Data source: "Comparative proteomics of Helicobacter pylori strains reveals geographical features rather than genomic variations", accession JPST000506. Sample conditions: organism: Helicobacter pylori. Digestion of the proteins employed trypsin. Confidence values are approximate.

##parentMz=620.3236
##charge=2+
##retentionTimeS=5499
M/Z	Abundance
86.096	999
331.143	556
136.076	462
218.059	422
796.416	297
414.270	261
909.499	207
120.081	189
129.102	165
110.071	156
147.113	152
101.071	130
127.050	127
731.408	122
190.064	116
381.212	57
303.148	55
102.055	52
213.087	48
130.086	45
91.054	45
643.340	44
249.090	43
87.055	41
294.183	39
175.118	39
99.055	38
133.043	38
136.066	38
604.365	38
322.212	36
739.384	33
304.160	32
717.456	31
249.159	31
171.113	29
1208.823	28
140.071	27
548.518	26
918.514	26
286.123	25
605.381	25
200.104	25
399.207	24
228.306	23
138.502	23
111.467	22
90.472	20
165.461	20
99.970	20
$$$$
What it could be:
  C[+57.0215]GLLGGSTLSFK: near certain, 99%
PTMs: carbamidomethylation on C1
Chemical formula: C54H90N14O17S
Monoisotopic mass: 1238.6329 Da
Error: -0.2 ppm
Neutral mass: 1238.633 Da
Stretches of unproven order: C1-G2, G6-L9
Identified fragments: 86.096 is imm. L/I, 331.143 is b3, 218.059 is b2, 796.416 is y8, 909.499 is y9, 120.081 is imm. F, 129.102 is y1-H2O, 147.113 is y1, 190.064 is a2, 381.212 is y3, 303.148 is a3, 130.086 is y1-NH3, 294.183 is y2, 133.043 is a1, 739.384 is y7, 171.113 is internal-GL